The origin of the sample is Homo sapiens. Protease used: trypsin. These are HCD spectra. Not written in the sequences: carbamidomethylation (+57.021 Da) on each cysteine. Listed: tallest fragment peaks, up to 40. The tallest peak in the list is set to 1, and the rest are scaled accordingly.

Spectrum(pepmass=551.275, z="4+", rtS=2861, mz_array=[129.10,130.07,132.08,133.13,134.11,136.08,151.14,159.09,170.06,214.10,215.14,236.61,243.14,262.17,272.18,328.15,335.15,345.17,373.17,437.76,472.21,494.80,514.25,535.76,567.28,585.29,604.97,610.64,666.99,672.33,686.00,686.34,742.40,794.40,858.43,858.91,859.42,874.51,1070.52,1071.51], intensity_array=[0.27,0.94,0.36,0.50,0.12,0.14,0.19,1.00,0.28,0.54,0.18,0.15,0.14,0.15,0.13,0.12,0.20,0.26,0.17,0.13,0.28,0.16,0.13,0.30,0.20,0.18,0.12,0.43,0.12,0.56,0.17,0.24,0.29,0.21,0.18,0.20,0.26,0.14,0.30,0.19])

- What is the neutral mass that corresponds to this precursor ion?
  It comes to 2201.071 Da, via (m/z − 1.00728) × 4.

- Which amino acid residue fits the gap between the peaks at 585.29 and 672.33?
  The distance between the peaks is 87.04, which fits the residue mass of serine (S), 87.03.

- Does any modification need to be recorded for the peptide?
  No modifications to list.

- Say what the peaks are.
  m/z 335.15: y2 +CR
m/z 472.21: y3 +H
m/z 236.61: y3++
m/z 585.29: y4 +L
m/z 672.33: y5 +S
m/z 858.43: y7 +SV
m/z 1070.52: y9 +PD
m/z 535.76: y9++
m/z 794.40: y13++
m/z 858.91: y14++ +E
m/z 610.64: y15+++ +I
m/z 373.17: b2 +WW
m/z 345.17: a2
m/z 215.14: internal IE-CO
m/z 243.14: internal IE
m/z 159.09: imm. W
m/z 859.42: y14++ 13C

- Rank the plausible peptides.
  WWIETCKKPDSVSLHCR
Confidence in the match: 99%
Lower-ranked matches: none close

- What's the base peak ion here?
  m/z 159.09 is assigned as imm. W, that is, the immonium ion of tryptophan.

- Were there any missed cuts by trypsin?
  Yes; the enzyme missed 1, after K7.